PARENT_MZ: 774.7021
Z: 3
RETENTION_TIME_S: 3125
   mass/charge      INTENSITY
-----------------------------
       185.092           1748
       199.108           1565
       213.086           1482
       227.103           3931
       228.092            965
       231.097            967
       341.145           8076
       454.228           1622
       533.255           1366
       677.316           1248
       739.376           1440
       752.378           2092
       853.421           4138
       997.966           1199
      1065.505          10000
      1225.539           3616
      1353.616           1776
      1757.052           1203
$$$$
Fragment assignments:
- 752.378: y6
- 853.421: y7
- 1065.505: y9
- 533.255: y9^2
- 1225.539: y10
- 1353.616: y11
- 677.316: y11^2
- 997.966: y16^2
- 231.097: b2
- 213.086: b2-H2O
- 199.108: internal TP
- 227.103: internal PE
- 341.145: internal PEN
- 454.228: internal PENL
- 739.376: internal PENLWV
First choice: ETPENLWVKC[+57.0215]PDTGEMIFR (confidence 0.90)
Monoisotopic mass: 2321.0820 Da; Precursor error: +1.0 ppm; Share of listed intensity explained: 92%; Bond coverage: 7 of 18; Protein: Acetyl-coenzyme A carboxylase carboxyl transferase subunit beta (accD, B8H660); Protein's organism: Caulobacter vibrioides; Residues whose order the peaks leave open: E1-T2, E4-V8, P11-D12, G14-R19

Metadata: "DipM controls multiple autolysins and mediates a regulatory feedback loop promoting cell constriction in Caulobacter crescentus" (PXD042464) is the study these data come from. The biological material was derived from Caulobacter vibrioides. The study maps protein interaction partners of the cell-division regulator DipM and its autolysin targets in Caulobacter crescentus by crosslinking co-immunoprecipitation and mass spectrometry. These runs belong to the SdpA-FLAG bait experiment, in which the FLAG-tagged lytic transglycosylase SdpA is compared with an untagged SdpA control strain. Experimental condition: strain: NA1000 derivative; material: cells; extract: anti-FLAG co-immunoprecipitation after formaldehyde crosslinking. Cleavage enzyme: trypsin. Tandem mass spectra were obtained on Q Exactive Plus by means of HCD fragmentation.